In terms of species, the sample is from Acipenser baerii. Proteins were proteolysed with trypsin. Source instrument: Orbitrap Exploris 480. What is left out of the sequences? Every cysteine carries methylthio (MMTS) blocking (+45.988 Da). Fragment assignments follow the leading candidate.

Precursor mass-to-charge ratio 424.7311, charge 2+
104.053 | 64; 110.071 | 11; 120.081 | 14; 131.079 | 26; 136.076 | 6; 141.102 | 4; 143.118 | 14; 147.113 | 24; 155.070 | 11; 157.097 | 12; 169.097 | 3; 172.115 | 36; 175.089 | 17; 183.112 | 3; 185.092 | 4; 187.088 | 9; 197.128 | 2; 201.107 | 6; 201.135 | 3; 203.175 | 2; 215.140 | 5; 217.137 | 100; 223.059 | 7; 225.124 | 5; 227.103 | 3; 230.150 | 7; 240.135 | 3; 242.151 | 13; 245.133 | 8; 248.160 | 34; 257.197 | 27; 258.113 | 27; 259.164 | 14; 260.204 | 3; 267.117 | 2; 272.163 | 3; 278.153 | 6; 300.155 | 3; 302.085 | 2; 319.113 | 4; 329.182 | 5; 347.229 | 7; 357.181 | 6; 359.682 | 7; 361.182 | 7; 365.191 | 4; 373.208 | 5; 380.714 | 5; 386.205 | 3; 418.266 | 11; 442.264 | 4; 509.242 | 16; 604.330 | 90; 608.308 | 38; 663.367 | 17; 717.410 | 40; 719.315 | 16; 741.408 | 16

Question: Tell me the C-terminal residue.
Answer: Lysine [K].

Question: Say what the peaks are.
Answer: y1 +K (147.113); y2 +T (248.160); y3 +V (347.229); y4 +A (418.266); y6 +GE (604.330); y7 +L (717.410); b2 +ML (245.133); y2-H2O (230.150); a2 (217.137); int. AVT (272.163); int. LGE (300.155); imm M (104.053)

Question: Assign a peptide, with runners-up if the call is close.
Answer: MLGEAVTK 0.99

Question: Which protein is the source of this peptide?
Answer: Retinal rod rhodopsin-sensitive cGMP 3',5'-cyclic phosphodiesterase subunit delta (EOD39_0592, A0A444TZA0, Acipenser ruthenus), residues 265 to 272 (other genes whose proteins hold it: 2).

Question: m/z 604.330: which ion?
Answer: For m/z 604.330, the assignment is y6: the last 6 residues (GEAVTK), charge 1+.

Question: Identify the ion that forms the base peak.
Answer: The identity of the m/z 217.137 peak is a2: the first 2 residues (ML), charge 1+, minus CO.